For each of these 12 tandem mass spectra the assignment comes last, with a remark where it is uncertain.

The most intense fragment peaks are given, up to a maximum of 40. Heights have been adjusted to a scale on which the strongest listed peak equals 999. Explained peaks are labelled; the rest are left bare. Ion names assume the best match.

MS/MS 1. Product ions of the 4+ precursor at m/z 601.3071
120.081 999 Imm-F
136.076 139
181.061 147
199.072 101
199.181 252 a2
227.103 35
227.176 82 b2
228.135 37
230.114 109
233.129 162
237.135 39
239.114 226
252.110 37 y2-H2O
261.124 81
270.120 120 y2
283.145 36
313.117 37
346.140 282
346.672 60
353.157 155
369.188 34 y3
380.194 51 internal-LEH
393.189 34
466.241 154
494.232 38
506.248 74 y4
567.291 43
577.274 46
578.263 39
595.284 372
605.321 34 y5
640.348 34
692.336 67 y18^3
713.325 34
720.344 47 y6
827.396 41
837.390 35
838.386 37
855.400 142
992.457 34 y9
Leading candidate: LLTQFLEHLVSEGSQDVHVHN
Reliability: probable
Calculated monoisotopic mass: 2401.2026 Da; Precursor mass error: -1.4 ppm; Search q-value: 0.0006

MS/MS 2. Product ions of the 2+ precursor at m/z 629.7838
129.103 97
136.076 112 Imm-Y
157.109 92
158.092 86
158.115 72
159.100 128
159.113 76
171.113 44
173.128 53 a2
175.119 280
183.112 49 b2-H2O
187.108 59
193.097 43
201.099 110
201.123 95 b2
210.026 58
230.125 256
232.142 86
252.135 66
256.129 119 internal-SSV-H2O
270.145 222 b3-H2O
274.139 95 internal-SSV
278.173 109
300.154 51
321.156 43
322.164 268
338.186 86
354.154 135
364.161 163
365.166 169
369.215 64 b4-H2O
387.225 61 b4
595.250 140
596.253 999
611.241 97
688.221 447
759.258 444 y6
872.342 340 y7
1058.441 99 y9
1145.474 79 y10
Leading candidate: ISSVLC[Carbamidomethyl]DYQSS
Reliability: likely

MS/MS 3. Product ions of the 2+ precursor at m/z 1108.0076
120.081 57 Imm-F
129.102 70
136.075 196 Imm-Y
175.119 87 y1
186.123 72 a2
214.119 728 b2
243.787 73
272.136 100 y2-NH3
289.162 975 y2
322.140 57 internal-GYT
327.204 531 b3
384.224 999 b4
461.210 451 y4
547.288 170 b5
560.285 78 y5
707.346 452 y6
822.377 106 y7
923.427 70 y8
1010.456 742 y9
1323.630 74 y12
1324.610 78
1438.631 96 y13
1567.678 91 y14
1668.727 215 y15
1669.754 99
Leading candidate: [Carbamyl]-GILGYTEDDVVSTDFVGDNR
Reliability: probable
Calculated monoisotopic mass: 2214.0077 Da; Precursor mass error: -3.2 ppm; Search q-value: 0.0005

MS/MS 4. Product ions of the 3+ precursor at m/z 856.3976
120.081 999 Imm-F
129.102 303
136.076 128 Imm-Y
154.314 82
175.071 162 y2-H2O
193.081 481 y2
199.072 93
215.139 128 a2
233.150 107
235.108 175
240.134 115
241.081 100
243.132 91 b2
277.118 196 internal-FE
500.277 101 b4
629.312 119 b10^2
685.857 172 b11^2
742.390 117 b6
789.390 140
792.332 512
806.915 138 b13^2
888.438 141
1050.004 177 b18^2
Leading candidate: LEKEIETYHNLLEGGQEDFESS
Reliability: probable
Calculated monoisotopic mass: 2566.1711 Da; Precursor mass error: -0.1 ppm; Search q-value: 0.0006; Protein: Keratin, type I cytoskeletal 9 (KRT9, P35527); Organism: Homo sapiens

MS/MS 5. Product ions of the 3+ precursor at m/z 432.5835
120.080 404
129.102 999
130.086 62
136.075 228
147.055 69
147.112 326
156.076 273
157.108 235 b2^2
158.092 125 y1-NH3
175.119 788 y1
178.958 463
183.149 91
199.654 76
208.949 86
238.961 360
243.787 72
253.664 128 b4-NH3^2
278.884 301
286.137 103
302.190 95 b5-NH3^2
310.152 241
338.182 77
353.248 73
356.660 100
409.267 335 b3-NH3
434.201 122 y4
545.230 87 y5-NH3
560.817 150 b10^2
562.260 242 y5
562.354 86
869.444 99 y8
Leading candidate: RRLPPIQSGDR as its M+1 isotope
Reliability: confident
Calculated monoisotopic mass: 1293.7266 Da; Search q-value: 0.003; Protein: Small ribosomal subunit protein bS18c (rps18, P56807); Organism: Arabidopsis thaliana

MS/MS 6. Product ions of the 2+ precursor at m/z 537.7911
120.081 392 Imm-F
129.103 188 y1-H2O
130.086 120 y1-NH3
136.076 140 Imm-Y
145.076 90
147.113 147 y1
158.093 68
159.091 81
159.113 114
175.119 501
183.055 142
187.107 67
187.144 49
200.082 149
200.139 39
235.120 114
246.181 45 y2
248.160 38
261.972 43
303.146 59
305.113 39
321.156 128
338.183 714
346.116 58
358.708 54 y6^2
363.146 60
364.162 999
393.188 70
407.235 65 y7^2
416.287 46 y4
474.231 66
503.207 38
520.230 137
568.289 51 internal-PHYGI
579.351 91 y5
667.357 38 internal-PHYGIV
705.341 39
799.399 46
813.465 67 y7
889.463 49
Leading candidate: GGFPHYGIVK
Reliability: probable
Calculated monoisotopic mass: 1073.5658 Da; Precursor mass error: +1.7 ppm; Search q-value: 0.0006

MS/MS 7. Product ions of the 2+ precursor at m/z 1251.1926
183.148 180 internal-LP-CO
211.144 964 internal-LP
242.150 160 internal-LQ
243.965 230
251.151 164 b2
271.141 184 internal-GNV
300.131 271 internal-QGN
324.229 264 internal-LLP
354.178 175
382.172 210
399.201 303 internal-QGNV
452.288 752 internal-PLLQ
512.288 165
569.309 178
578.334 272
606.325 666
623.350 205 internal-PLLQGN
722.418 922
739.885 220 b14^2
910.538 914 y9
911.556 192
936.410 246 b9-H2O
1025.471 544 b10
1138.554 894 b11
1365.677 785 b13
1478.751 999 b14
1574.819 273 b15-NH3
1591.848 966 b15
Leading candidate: IHSENTGNTAILNLLPLLQGNVGL
Reliability: probable
Calculated monoisotopic mass: 2500.3649 Da; Precursor mass error: +2.3 ppm; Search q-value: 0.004

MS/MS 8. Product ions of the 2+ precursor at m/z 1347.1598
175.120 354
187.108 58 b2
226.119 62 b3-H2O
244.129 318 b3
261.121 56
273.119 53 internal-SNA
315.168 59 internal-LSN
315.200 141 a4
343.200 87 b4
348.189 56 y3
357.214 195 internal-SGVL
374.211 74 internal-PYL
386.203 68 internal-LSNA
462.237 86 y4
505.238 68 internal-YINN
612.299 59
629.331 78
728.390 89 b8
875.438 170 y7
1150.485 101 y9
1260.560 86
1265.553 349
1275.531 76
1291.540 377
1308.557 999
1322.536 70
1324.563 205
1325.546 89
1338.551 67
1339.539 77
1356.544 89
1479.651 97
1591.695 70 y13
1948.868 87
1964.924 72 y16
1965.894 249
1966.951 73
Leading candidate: VSGVLSNAPYLLNVDC[Carbamidomethyl]DHYINNSK as its M+1 isotope
Reliability: probable
Calculated monoisotopic mass: 2691.2963 Da; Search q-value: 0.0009

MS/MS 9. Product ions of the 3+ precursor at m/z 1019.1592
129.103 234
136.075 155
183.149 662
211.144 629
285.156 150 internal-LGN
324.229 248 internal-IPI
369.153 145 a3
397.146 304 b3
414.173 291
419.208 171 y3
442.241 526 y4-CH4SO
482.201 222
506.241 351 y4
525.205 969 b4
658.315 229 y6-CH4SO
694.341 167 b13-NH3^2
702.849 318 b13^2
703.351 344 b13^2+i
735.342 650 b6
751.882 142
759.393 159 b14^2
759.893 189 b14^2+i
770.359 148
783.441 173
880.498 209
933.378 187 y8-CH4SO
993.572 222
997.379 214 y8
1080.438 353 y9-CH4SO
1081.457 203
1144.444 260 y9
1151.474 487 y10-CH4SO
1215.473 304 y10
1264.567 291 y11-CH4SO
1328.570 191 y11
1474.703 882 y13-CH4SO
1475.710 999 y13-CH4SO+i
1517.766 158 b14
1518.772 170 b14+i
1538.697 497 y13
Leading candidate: [Carbamyl]-TDHQPIKEGALGNIPIIAFC[Carbamidomethyl]DTDSPM[Oxidation]R
Reliability: unlikely

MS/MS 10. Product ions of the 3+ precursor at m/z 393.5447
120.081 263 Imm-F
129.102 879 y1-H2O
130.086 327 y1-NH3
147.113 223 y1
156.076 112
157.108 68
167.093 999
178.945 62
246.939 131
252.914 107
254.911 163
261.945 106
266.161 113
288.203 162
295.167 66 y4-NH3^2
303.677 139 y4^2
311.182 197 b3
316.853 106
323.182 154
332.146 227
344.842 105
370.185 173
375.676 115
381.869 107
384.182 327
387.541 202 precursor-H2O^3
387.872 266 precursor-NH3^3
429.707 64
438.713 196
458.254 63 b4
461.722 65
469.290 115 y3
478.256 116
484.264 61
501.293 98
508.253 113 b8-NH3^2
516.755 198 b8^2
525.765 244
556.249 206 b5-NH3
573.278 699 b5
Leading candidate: RPGFDHH[Carbamidomethyl]KK
Reliability: possible
Not ruled out: RPGFDH[Carbamidomethyl]HKK (unlikely); RPGFDHHK[Carbamidomethyl]K (unlikely)
Same sequence; the site is what is uncertain.

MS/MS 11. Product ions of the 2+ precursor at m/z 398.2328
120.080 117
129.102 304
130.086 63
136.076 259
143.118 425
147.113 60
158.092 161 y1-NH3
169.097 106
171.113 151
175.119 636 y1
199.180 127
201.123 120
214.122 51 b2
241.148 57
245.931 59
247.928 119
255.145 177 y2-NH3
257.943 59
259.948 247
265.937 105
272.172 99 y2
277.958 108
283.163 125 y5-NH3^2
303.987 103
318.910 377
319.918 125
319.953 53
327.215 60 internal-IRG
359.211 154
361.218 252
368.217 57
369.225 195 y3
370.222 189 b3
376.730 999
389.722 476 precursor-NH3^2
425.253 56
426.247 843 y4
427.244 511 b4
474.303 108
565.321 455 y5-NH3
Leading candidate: [Carbamyl]-GIRGPPR
Reliability: probable
Calculated monoisotopic mass: 794.4511 Da; Precursor mass error: -0.1 ppm; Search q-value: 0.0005

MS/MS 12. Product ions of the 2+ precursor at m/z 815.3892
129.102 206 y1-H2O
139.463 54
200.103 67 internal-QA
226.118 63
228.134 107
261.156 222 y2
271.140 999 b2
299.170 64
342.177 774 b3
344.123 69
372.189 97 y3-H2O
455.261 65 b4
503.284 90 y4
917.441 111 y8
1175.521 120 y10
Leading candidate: [Carbamyl]-VQALEEANNDLENK
Reliability: possible

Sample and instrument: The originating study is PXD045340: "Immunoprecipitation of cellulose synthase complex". The sample was taken from Arabidopsis thaliana. The study looks for proteins that interact with the cellulose synthase complex in Arabidopsis. It uses GFP-Trap co-immunoprecipitation from seedlings expressing YFP-CESA6 as bait, with a plasma membrane marker, LTi6b-GFP, as the control, followed by LC-MS/MS. 10-day-old seedlings homogenised in Co-IP buffer; 5 mg protein incubated with GFP-Trap A beads, washed, on-bead trypsin digestion with DTT reduction and iodoacetamide alkylation; LC-MS/MS on Q Exactive; Proteome Discoverer 2.4 search. Experimental condition: material: seedlings; genotype: expressing LTi6b-GFP; treatment: control bait LTi6b-GFP; time: 10 days old; extract: GFP-Trap immunoprecipitation, on-bead trypsin digest. Cleaved with trypsin. Instrument: Q Exactive (fragmentation by HCD).